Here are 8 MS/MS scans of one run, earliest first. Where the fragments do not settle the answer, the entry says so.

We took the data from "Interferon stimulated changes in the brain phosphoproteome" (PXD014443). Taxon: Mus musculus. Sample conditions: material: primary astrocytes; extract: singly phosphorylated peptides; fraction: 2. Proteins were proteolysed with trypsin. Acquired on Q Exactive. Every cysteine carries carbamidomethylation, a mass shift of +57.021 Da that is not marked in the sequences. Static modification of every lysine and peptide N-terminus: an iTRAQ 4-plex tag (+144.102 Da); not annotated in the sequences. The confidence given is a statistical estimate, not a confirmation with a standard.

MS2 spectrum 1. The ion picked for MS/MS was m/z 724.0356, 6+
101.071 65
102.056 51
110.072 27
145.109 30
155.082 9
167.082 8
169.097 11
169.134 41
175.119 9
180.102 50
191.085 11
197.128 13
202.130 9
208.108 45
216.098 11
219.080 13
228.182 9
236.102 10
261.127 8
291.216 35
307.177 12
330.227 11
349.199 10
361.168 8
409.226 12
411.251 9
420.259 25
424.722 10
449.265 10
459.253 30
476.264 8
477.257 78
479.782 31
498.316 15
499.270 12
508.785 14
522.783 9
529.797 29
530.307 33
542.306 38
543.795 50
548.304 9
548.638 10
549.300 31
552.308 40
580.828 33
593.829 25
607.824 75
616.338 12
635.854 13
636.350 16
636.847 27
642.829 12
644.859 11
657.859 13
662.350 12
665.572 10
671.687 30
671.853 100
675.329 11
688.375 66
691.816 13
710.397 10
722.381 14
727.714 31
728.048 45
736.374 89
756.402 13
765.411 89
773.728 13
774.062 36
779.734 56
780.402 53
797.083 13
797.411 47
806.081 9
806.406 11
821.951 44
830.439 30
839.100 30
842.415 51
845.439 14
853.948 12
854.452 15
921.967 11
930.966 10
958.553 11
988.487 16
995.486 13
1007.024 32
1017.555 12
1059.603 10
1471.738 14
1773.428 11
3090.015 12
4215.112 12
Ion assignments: 101.071 (Q immonium) | 102.056 (E immonium) | 110.072 (H immonium) | 145.109 (intact tag) | 169.097 (internal PA) | 169.134 (internal PV-CO) | 191.085 (internal M(+15.99)A-CO) | 197.128 (internal PV) | 202.130 (b1) | 216.098 (internal SQ) | 219.080 (internal M(+15.99)A) | 261.127 (internal IM(+15.99)) | 291.216 (y1) | 330.227 (internal GK) | 349.199 (b2) | 409.226 (b6(2+)) | 411.251 (y4(2+)) | 420.259 (y2) | 449.265 (a3) | 459.253 (y9(3+)) | 477.257 (b3) | 479.782 (y5(2+)) | 498.316 (internal GKPA) | 499.270 (b8-H2O(2+)) | 530.307 (y6(2+)) | 542.306 (internal PDGK) | 543.795 (b9(2+)) | 549.300 (y3) | 580.828 (y7(2+)) | 607.824 (b10(2+)) | 635.854 (y8-H2O(2+)) | 636.350 (y8-NH3(2+)) | 636.847 (y8-NH3(2+) M+1) | 644.859 (y8(2+)) | 671.687 (b16(3+)) | 671.853 (b11(2+)) | 688.375 (y9(2+)) | 710.397 (internal PDGKPA) | 727.714 (b18(3+)) | 728.048 (b18(3+) M+1) | 736.374 (b12(2+)) | 765.411 (y11-CH4SO(2+)) | 797.411 (y11(2+)) | 821.951 (y12-CH4SO(2+)) | 842.415 (b14(2+)) | 845.439 (y12-NH3(2+)) | 853.948 (y12(2+)) | 854.452 (y12(2+) M+1) | 958.553 (y5) | 1007.024 (b16(2+)) | 1059.603 (y6) | 1471.738 (b12)
Best hit: GFQPSRPTAQQEPDGKPASS(+79.97)PVIM(+15.99)ASQTTHKEEK via the M+2 peak
Probability: 75%
Could also be: GFQPSRPTAQQEPDGKPAS(+79.97)SPVIM(+15.99)ASQTTHKEEK via the M+2 peak, 25%
Localization is not certain.

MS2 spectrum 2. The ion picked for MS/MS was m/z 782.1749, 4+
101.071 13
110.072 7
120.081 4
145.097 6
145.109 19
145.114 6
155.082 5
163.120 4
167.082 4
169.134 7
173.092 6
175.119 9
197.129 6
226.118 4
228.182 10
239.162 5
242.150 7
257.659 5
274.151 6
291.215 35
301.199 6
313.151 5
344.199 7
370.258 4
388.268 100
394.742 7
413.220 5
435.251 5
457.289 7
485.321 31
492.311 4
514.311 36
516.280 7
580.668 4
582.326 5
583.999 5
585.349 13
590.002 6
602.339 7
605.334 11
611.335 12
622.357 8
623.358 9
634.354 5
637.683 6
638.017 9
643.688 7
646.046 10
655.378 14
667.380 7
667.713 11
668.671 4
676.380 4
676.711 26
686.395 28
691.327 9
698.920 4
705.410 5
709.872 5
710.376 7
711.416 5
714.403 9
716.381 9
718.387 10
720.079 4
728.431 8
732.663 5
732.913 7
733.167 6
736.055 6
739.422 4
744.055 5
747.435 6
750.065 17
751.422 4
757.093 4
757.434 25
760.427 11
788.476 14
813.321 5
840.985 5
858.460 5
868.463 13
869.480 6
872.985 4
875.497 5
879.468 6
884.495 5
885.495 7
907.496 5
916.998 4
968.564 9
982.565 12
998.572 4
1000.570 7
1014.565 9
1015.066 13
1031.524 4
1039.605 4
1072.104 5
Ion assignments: 101.071 (Q immonium) | 145.097 (internal AT-CO) | 145.109 (intact tag) | 155.082 (internal AT-H2O) | 169.134 (internal PV-CO) | 173.092 (internal AT) | 197.129 (internal PV) | 226.118 (internal PQ) | 242.150 (internal IQ) | 257.659 (y4-H3PO4(2+)) | 274.151 (b1) | 291.215 (y1) | 313.151 (internal PQS) | 370.258 (y2-H2O) | 388.268 (y2) | 394.742 (b4(2+)) | 457.289 (y3-H3PO4) | 514.311 (y4-H3PO4) | 516.280 (b3) | 582.326 (b11(3+)) | 585.349 (y5-H3PO4) | 611.335 (b12(3+)) | 622.357 (internal PQSPVI) | 623.358 (internal PQSPVI M+1) | 643.688 (b13(3+)) | 676.711 (b14(3+)) | 686.395 (y6-H3PO4) | 714.403 (b15(3+)) | 751.422 (b9-H2O(2+)) | 757.093 (b16(3+)) | 757.434 (y7-H3PO4) | 760.427 (b9(2+)) | 788.476 (b4) | 872.985 (b11(2+)) | 885.495 (y8-H3PO4) | 907.496 (b12-H2O(2+)) | 968.564 (b6-CH4SO) | 998.572 (y9-H3PO4) | 1014.565 (b14(2+)) | 1015.066 (b14(2+) M+1)
Best hit: ELEKPM(+15.99)QSKPQSPVIQATAGS(+79.97)PK via the M+2 peak
Probability: 98%
Molecular formula: C122[13C]12H228N33[15N]4O43PS
Residues whose order the peaks leave open: L2-E3, P5-K9, P10-Q11, A17-S21

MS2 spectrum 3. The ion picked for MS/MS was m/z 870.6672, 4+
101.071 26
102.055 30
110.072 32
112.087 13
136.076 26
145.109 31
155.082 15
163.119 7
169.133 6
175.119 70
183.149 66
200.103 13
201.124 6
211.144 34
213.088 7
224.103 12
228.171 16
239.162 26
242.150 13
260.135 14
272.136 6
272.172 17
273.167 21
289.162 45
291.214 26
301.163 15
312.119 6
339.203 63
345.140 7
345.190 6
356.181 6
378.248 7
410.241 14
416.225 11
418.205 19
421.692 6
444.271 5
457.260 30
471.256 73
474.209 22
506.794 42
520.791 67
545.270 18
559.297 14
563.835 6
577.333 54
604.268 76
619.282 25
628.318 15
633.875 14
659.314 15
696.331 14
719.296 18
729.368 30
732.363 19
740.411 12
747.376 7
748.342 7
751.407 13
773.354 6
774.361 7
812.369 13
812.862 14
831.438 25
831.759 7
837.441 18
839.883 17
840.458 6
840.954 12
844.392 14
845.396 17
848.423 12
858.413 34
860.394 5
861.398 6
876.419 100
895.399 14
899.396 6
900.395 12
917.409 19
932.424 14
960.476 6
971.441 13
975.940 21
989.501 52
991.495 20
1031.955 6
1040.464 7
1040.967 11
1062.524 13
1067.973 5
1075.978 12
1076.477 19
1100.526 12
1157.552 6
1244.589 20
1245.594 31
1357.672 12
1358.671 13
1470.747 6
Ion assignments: 101.071 (Q immonium) | 102.055 (E immonium) | 112.087 (R-NH3 immonium) | 145.109 (intact tag) | 175.119 (y1) | 272.136 (y2-NH3) | 273.167 (b1) | 289.162 (y2) | 339.203 (internal PLQ) | 345.140 (internal AESG) | 410.241 (internal PLQA) | 418.205 (y3) | 444.271 (a3) | 559.297 (b4) | 604.268 (y5) | 628.318 (b5-H2O) | 696.331 (y11(2+)) | 719.296 (y6) | 729.368 (b6-H2O) | 747.376 (b6) | 839.883 (y14(2+)) | 848.423 (a7) | 858.413 (b7-H2O) | 876.419 (b7) | 895.399 (y15-NH3(2+)) | 932.424 (y16(2+)) | 975.940 (y17(2+)) | 989.501 (b8) | 991.495 (y7) | 1031.955 (y18-NH3(2+)) | 1040.464 (y18(2+)) | 1040.967 (y18(2+) M+1) | 1062.524 (y8) | 1075.978 (y19(2+)) | 1076.477 (y19(2+) M+1) | 1244.589 (y10-H2O) | 1245.594 (y10-NH3)
Best hit: QAQSSTEIPLQAESGQGTEEEAAKDGEENR via the M+2 peak
Probability: 95%
Molecular formula: C135[13C]6H229N41[15N]2O59
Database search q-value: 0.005
Residues whose order the peaks leave open: A2-S4, S5-T6, P9-Q11, G15-Q16, G17-E19, E20-A22, G26-E27

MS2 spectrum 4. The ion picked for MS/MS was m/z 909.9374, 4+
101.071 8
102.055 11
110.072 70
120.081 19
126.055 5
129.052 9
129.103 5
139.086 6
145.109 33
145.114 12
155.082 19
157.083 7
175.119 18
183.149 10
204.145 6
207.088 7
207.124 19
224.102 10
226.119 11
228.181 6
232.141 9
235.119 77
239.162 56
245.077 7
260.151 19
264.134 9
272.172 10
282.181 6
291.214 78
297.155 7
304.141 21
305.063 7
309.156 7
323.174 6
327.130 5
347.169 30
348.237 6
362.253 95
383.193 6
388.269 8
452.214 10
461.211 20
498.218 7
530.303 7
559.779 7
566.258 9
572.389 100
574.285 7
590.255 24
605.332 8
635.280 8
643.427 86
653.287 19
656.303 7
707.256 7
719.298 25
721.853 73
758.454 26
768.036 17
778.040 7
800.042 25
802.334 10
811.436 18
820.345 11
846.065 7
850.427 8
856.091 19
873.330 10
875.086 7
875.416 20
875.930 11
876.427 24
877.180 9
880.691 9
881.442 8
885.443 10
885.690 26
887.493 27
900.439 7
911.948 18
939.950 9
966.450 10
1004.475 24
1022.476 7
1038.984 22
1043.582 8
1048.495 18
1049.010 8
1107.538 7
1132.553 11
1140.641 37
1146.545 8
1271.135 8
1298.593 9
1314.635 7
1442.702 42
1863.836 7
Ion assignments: 101.071 (Q immonium) | 102.055 (E immonium) | 110.072 (H immonium) | 145.109 (intact tag) | 155.082 (internal PG) | 204.145 (a1) | 207.124 (internal PH-CO) | 226.119 (internal QP) | 232.141 (b1) | 235.119 (internal PH) | 245.077 (internal ED) | 282.181 (internal API) | 291.214 (y1) | 297.155 (internal PAQ) | 309.156 (internal PPN) | 323.174 (internal QPP) | 347.169 (b2) | 362.253 (y2) | 383.193 (internal PGVE) | 461.211 (b3) | 498.218 (internal PGVED) | 566.258 (internal PPNAGE) | 572.389 (y4) | 590.255 (b4) | 605.332 (y11-H2O(2+)) | 643.427 (y5) | 719.298 (b5) | 721.853 (b12(2+)) | 758.454 (y6) | 802.334 (b6-H2O) | 820.345 (b6) | 875.930 (b15(2+)) | 876.427 (b15(2+) M+1) | 887.493 (y7) | 939.950 (b17(2+)) | 1004.475 (b18(2+)) | 1038.984 (b19-H3PO4(2+)) | 1043.582 (y9) | 1140.641 (y10) | 1146.545 (b9) | 1314.635 (b11) | 1442.702 (b12)
Best hit: SDNEETLGRPAQPPNAGES(+79.97)PHSPGVEDAPIAK via the M+1 peak
Probability: 65%
Could also be: SDNEETLGRPAQPPNAGESPHS(+79.97)PGVEDAPIAK via the M+1 peak, 35%
Localization is not certain.

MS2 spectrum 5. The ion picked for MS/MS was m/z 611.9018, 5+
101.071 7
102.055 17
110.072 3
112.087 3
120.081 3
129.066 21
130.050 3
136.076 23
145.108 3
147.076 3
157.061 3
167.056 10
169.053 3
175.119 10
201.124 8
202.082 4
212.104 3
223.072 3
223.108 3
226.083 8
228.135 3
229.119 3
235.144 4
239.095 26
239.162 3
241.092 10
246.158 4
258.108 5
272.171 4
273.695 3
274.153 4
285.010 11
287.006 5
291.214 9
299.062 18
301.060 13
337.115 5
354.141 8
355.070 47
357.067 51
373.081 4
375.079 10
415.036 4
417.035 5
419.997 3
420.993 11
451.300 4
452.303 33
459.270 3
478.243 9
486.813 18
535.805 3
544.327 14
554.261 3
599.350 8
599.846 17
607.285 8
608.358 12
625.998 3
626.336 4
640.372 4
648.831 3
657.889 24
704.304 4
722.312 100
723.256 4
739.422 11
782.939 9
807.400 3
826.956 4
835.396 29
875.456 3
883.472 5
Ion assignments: 101.071 (Q immonium) | 102.055 (E immonium) | 112.087 (R-NH3 immonium) | 120.081 (F immonium) | 136.076 (Y immonium) | 145.108 (intact tag) | 175.119 (y1) | 201.124 (internal DL-CO) | 202.082 (internal NS) | 228.135 (internal VQ) | 229.119 (internal DL) | 246.158 (a1) | 258.108 (internal EQ) | 274.153 (b1) | 452.303 (y5(2+)) | 478.243 (b3) | 486.813 (y6-H3PO4(2+)) | 535.805 (y6(2+)) | 544.327 (y7-H3PO4(2+)) | 607.285 (b4) | 608.358 (y8-H3PO4(2+)) | 648.831 (y8-NH3(2+)) | 657.889 (y9-H3PO4(2+)) | 704.304 (b5-H2O) | 722.312 (b5) | 739.422 (y10-H3PO4(2+)) | 782.939 (y11-H3PO4(2+)) | 807.400 (a6) | 835.396 (b6) | 883.472 (y13-H3PO4(2+))
Best hit: EFGEDLVEQNSSYVQDS(+79.97)PSKKR via the M+1 peak
Probability: 90%
Molecular formula: C120[13C]9H205N33[15N]3O47P
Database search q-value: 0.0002
Residues whose order the peaks leave open: F2-G3, V7-D16, P18-K21

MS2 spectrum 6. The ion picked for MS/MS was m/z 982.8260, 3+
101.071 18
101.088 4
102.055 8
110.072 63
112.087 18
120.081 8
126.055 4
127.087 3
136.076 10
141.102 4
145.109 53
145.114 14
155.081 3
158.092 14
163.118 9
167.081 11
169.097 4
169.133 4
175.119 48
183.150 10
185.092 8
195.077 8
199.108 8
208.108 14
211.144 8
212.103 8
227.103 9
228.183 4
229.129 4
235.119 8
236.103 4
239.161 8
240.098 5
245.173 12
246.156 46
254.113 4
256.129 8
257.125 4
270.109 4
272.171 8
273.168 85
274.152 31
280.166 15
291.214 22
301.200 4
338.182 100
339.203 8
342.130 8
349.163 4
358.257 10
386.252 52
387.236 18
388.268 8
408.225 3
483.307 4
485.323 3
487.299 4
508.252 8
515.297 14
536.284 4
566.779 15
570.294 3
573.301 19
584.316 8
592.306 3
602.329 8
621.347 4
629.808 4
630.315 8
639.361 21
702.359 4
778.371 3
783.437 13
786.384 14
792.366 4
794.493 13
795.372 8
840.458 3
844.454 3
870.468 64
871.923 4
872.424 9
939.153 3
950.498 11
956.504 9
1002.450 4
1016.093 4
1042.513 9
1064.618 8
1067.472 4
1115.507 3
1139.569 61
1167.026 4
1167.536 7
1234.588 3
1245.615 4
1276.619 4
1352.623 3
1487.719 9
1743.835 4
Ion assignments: 101.071 (Q immonium) | 102.055 (E immonium) | 110.072 (H immonium) | 112.087 (R-NH3 immonium) | 127.087 (internal PG-CO) | 141.102 (internal PA-CO) | 145.109 (intact tag) | 155.081 (internal PG) | 158.092 (y1-NH3) | 167.081 (internal PS-H2O) | 169.097 (internal PA) | 175.119 (y1) | 183.150 (internal IP-CO) | 185.092 (internal PS) | 199.108 (internal PT) | 211.144 (internal IP) | 212.103 (internal PN) | 229.129 (y2-NH3) | 235.119 (internal HP) | 245.173 (a1) | 246.156 (y2) | 256.129 (internal PAS) | 257.125 (internal QQ) | 270.109 (internal PGD) | 273.168 (b1) | 339.203 (internal PLQ) | 349.163 (internal PNH) | 358.257 (a2) | 386.252 (b2) | 483.307 (b3) | 570.294 (y11(2+)) | 573.301 (y5) | 629.808 (y12-H2O(2+)) | 630.315 (y12-H2O(2+) M+1) | 639.361 (b5-H3PO4) | 783.437 (y7) | 870.468 (y8) | 871.923 (y17(2+)) | 872.424 (y17(2+) M+1) | 1042.513 (y10) | 1139.569 (y11) | 1276.619 (y12) | 1487.719 (y14)
Best hit: QIPSS(+79.97)PLQQPASPNHPGDSPLPTEAR via the M+1 peak
Probability: 65%
Could also be: QIPS(+79.97)SPLQQPASPNHPGDSPLPTEAR via the M+1 peak, 10%; QIPSS(+79.97)PLQ(+0.98)QPASPNHPGDSPLPTEAR, 5%; QIPSS(+79.97)PLQQPASPN(+0.98)HPGDSPLPTEAR, 5%

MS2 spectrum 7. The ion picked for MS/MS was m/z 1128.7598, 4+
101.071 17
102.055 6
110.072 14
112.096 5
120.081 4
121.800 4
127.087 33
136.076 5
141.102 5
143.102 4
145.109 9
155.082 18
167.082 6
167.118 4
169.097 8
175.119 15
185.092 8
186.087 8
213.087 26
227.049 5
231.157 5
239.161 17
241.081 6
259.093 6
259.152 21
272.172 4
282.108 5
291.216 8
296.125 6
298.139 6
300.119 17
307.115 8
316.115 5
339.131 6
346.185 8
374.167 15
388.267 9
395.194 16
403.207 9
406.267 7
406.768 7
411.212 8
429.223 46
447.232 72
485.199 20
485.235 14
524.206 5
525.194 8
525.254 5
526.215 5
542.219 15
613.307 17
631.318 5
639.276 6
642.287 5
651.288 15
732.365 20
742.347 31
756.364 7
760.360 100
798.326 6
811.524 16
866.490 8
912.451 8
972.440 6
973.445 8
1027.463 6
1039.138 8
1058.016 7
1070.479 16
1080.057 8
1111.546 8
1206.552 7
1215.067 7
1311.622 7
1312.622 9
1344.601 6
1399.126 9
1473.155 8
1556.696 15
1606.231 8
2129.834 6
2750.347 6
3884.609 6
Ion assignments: 101.071 (Q immonium) | 102.055 (E immonium) | 110.072 (H immonium) | 127.087 (internal GP-CO) | 141.102 (internal PA-CO) | 145.109 (intact tag) | 155.082 (internal GP) | 167.082 (internal PS-H2O) | 169.097 (internal PA) | 185.092 (internal PS) | 186.087 (internal GQ) | 213.087 (internal PD) | 231.157 (a1) | 241.081 (internal EE-H2O) | 259.093 (internal EE) | 259.152 (b1) | 282.108 (internal PDS-H2O) | 298.139 (internal PAE) | 300.119 (internal PDS) | 316.115 (internal EEG) | 346.185 (b2) | 395.194 (internal PPAE) | 429.223 (b3-H2O) | 447.232 (b3) | 485.199 (internal PDSGQ) | 485.235 (y4) | 526.215 (internal PSEPD) | 542.219 (internal PDSGQG) | 613.307 (b5-H2O) | 631.318 (b5) | 732.365 (a6) | 742.347 (b6-H2O) | 756.364 (y6) | 760.360 (b6) | 912.451 (y8) | 972.440 (b8) | 973.445 (b8 M+1) | 1070.479 (y28(3+)) | 1111.546 (y10) | 1311.622 (y12) | 1312.622 (y12 M+1) | 1399.126 (y24-H2O(2+)) | 1556.696 (y27(2+))
Best hit: NSTPSEPDSGQGPPAEEEEGEEEAAKEEAEAQGVRDHESL via the M+2 peak
Probability: 90%
Molecular formula: C178[13C]6H285N51[15N]2O79
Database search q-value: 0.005
Residues whose order the peaks leave open: P4-S5, P7-D8, S9-G12, P14-E28, A29-E30, A31-Q32, G33-V34, R35-D36, H37-L40

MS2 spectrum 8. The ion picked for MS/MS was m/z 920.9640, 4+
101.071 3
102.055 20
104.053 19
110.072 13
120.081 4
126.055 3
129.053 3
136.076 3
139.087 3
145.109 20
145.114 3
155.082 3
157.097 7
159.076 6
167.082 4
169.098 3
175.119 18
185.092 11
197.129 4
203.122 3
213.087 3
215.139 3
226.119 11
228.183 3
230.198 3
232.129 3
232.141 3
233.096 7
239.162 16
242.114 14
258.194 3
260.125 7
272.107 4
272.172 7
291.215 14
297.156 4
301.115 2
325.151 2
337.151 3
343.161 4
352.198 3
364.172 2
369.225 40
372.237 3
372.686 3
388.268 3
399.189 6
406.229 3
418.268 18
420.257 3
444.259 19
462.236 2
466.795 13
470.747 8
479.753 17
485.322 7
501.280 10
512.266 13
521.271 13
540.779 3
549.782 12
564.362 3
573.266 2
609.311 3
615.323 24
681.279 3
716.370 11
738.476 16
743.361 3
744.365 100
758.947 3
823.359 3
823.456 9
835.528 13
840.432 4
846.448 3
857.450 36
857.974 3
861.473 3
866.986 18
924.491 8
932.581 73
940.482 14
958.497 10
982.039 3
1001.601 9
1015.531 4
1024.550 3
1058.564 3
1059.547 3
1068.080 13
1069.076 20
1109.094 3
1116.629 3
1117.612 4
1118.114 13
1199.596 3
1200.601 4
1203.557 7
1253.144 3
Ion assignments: 101.071 (Q immonium) | 102.055 (E immonium) | 104.053 (M immonium) | 145.109 (intact tag) | 159.076 (internal TG) | 175.119 (y1) | 197.129 (internal IT-H2O) | 215.139 (internal IT) | 230.198 (a1) | 233.096 (internal TM) | 242.114 (internal TTG-H2O) | 258.194 (b1) | 260.125 (internal TTG) | 272.172 (y2) | 301.115 (internal GNE) | 352.198 (y3-NH3) | 369.225 (y3) | 418.268 (y6(2+)) | 444.259 (b3) | 466.795 (y7(2+)) | 501.280 (b4) | 564.362 (internal PPPK) | 615.323 (b5) | 716.370 (a6) | 738.476 (y5) | 744.365 (b6) | 758.947 (y11-H3PO4(2+)) | 835.528 (y6) | 857.450 (b7) | 866.986 (y13-H3PO4(2+)) | 924.491 (y14-H3PO4(2+)) | 932.581 (y7) | 940.482 (b8-H2O) | 958.497 (b8) | 1001.601 (y8-H3PO4) | 1024.550 (y16-H3PO4(2+)) | 1059.547 (b9) | 1068.080 (y17-H3PO4(2+)) | 1116.629 (y9-H3PO4) | 1117.612 (y18-H3PO4(2+)) | 1118.114 (y18-H3PO4(2+) M+1) | 1199.596 (b11-H2O) | 1200.601 (b11-H2O M+1)
Best hit: IADGNEITTGTMVSSIDSEKQDS(+79.97)PPPKPPR via the M+1 peak
Probability: 99%
Molecular formula: C145[13C]9H256N40[15N]3O56PS
Residues whose order the peaks leave open: A2-D3, G10-S23, P26-K27